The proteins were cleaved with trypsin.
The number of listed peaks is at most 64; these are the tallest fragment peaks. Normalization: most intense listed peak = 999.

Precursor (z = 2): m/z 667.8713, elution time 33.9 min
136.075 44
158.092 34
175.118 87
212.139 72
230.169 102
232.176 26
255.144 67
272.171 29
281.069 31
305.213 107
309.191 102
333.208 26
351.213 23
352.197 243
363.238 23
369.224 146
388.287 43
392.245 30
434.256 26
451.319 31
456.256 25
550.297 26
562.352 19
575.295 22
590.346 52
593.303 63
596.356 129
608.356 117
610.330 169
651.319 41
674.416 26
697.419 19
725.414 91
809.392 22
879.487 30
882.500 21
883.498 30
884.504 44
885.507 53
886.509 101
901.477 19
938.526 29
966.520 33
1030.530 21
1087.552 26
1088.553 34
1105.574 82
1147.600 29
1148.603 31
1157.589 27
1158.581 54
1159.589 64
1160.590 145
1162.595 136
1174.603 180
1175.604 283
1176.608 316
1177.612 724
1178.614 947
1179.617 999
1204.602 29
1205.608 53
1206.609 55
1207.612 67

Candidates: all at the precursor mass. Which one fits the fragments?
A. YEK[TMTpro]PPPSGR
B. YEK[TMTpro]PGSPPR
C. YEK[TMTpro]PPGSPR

Candidate B. Compare the matched b and y ions: 3 for A, 8 for B and 4 for C.

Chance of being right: 99%
Peaks accounted for: {"immonium Y": 136.075, "y1-NH3": 158.092, "y1": 175.118, "y2-NH3": 255.144, "y2": 272.171, "cleaved tag": 305.213, "y3-H2O": 351.213, "y3-NH3": 352.197, "y3": 369.224, "y4": 456.256, "y6-NH3": 593.303, "y6": 610.330, "a3": 697.419, "b3": 725.414, "b5": 879.487, "a6": 938.526, "b6": 966.520}